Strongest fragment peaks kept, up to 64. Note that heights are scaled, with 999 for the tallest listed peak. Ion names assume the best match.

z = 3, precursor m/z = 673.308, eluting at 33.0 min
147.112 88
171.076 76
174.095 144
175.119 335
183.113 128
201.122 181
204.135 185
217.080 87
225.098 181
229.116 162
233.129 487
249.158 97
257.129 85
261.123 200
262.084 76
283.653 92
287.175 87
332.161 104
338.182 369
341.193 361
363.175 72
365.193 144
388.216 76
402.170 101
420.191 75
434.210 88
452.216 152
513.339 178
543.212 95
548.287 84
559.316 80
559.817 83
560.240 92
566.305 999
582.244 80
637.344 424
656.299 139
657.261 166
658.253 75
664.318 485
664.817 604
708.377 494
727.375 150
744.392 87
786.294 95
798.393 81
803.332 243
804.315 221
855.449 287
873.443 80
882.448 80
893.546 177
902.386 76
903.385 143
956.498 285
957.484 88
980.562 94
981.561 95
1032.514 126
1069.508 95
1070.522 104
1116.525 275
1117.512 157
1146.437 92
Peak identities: y1 +K 147.112, y2 +G 204.135, y3 +H 341.193, y5 +PQ 566.305, y5++ 283.653, y6 +A 637.344, y7 +A 708.377, y8 +F 855.449, y9 +T 956.498, y10 +C(cam) 1116.525, b2 +PY 261.123, b3 +A 332.161, b6 +GGN 560.240, b8 +NE 803.332, b9 +V 902.386, y12-NH3++ 664.318, b6-NH3 543.212, b7-NH3 657.261, b8-NH3 786.294, b11-NH3 1146.437, a2 233.129, EV-CO internal 201.122, EV internal 229.116, C(cam)T internal 262.084, PQH internal 363.175, y12-NH3++ M+1 664.817
Top hit: PYAGGNNEVC(cam)TFAAPQHGK (0.99)
Calculated mass: 2016.9112 Da
Intensity explained: 59%
Protein match: Matrix-associated zinc metalloprotease FibA (fibA, Q1CZD2)
Precursor neutral mass: 2016.902 Da
Order not shown by the fragments: P1-Y2, G4-N6, N7-E8, P15-Q16

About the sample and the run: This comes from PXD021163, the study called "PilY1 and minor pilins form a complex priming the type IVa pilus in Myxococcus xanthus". Biological source: Myxococcus xanthus DK 1622. Recorded for this sample: strain: DK1622 derivative. The peptides result from digestion with trypsin. These spectra were measured on Q Exactive.